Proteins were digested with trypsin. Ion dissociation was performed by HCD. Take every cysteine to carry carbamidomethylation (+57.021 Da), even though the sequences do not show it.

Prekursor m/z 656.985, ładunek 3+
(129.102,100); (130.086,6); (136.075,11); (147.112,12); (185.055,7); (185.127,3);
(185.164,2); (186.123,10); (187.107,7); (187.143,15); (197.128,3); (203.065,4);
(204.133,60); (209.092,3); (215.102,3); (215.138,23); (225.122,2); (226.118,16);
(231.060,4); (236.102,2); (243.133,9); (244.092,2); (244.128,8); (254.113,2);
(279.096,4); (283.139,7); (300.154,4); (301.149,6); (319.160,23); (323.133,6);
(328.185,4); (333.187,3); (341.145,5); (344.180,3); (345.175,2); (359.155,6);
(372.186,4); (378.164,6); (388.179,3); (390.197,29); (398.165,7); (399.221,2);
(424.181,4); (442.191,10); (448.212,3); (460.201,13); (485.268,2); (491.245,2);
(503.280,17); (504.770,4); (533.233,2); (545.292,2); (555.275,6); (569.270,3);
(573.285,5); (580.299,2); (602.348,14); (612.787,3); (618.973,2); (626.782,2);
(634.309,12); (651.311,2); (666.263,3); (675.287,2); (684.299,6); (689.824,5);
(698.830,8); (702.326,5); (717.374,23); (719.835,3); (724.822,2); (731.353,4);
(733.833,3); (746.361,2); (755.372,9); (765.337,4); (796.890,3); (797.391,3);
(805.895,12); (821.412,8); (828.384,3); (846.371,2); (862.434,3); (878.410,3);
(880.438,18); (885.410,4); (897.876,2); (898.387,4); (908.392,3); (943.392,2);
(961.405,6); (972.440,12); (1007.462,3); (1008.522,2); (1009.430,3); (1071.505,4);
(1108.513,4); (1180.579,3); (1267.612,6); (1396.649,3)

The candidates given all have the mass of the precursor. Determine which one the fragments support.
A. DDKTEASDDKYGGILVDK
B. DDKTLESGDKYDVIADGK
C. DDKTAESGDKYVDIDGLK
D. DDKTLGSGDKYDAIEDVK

It's B: DDKTLESGDKYDVIADGK. Totals of matched b and y ions: 6 for A, 26 for B, 6 for C and 9 for D.

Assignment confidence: 99%
Explained peaks:
y1-H2O+: 129.102
y2+: 204.133
y4+: 390.197
y7+: 717.374
y3+: 319.160
TL internal: 215.138
y8+: 880.438
y5+: 503.280
TL-CO internal: 187.143
y6+: 602.348
b4+: 460.201
y12++: 634.309
y15++: 805.895
y1+: 147.112
immonium Y: 136.075
b4-H2O+: 442.191
y2-H2O+: 186.123
LE internal: 243.133
y14++: 755.372
DK internal: 244.128
y13++: 698.830
y2-NH3+: 187.107
y1-NH3+: 130.086
y12+: 1267.612
b9+: 961.405
YDV internal: 378.164
b5-H2O+: 555.275
y3-H2O+: 301.149
b12++: 684.299
b3+: 359.155
b6+: 702.326
b3-H2O+: 341.145
b5+: 573.285
y13-H2O++: 689.824
y4-H2O+: 372.186
YD internal: 279.096
IAD internal: 300.154
DVI internal: 328.185
a2+: 203.065
y9++: 504.770
b2+: 231.060
y15-H2O++ isotope: 797.391
SGDK internal: 388.179
DV internal: 215.102
y13+: 1396.649
y15-H2O++: 796.890
TL-H2O internal: 197.128
TLE internal: 344.180
IA internal: 185.127
y11+: 1180.579
b13++: 733.833
y8-H2O+: 862.434
precursor-NH3+++: 651.311
y16+++: 580.299
a5+: 545.292
b9-H2O+: 943.392
DVIA internal: 399.221
LE-H2O internal: 225.122
y14-H2O++: 746.361
DKT internal: 345.175
y9+: 1008.522
b11++: 626.782
b12-H2O++: 675.287
ADG internal: 244.092
y5-H2O+: 485.268
YDVI internal: 491.245
b13-H2O++: 724.822